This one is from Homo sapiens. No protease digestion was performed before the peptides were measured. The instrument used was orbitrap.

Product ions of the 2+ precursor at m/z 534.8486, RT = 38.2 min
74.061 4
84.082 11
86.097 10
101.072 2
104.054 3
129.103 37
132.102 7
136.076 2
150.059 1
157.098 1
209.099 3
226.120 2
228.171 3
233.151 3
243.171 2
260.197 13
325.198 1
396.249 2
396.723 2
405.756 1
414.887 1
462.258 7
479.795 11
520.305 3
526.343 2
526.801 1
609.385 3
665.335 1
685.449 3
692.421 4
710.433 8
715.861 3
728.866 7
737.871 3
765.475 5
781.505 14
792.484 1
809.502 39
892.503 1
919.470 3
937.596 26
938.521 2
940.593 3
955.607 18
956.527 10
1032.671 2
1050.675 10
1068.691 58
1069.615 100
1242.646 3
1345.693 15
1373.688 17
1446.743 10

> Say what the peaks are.
132.10 y1 +L | 260.20 y2 +K | 940.59 y8 | 609.39 b5 | 710.43 b6 +T | 809.50 b7 +V | 937.60 b8 +K | 243.17 y2-NH3 | 692.42 b6-H2O | 396.25 b7-H2O++ | 781.51 a7 | 1068.69 prec | 74.06 immonium T | 84.08 immonium K-NH3 | 86.10 immonium L/I | 101.07 immonium Q

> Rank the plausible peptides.
KPRQVTVKL (high, 99%)